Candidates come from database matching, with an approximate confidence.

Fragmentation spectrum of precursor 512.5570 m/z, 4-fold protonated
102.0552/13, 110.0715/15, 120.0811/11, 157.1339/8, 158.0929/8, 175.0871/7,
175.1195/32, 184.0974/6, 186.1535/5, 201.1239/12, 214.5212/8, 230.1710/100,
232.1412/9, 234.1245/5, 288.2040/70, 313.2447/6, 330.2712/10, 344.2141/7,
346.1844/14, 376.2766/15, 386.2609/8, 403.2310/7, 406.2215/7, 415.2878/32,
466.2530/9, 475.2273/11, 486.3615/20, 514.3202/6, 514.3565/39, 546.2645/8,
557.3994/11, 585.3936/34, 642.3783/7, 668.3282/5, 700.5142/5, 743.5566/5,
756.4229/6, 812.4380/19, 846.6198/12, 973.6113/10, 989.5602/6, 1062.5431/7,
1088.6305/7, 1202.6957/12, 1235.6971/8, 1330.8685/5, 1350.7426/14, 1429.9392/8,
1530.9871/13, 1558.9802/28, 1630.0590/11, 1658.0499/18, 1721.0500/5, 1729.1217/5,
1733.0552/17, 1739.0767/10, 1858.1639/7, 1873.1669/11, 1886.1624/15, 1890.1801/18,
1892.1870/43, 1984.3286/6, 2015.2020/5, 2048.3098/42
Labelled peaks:
120.0811 Imm-F
158.0929 y1-17
175.1195 y1
230.1710 intact tag
288.2040 y2
330.2712 a1
403.2310 y3
415.2878 b2
486.3615 a3
514.3565 b3
557.3994 a4
585.3936 b4
989.5602 y6
1088.6305 y7
1235.6971 y8
Best match: K[+229.1629]GVAINFVK[+229.1629]NDDIR
How sure: 90%
Competing matches: [+229.1629]-KGVAINFVK[+229.1629]NDDIR, probability 10%
Chemical formula: C86[13C]8H157N23[15N]2O25
Calculated monoisotopic mass: 2046.1992 Da
Mass error: -0.1 ppm
Matched intensity: 42%
Backbone bonds with an ion: 9 of 13
Order not fixed by the main ion series: K1-G2, I5-N6, K9-D11

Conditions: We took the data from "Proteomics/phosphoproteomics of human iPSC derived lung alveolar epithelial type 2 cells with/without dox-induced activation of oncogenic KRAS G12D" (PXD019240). The sample derives from Homo sapiens. Sample conditions: strain: iPSC line with NKX2-1 GFP and SFTPC tdTomato reporters; material: iPSC-derived alveolar epithelial type 2 cells; genotype: doxycycline-inducible KRAS G12D in AAVS1; extract: whole proteome; tmt mix: doxycycline vs vehicle. Enzymatic digestion was performed using trypsin. Spectrometer: Q Exactive HF-X. The peak lists were processed by MaxQuant, which moves fragments of known charge to their 1+ m/z.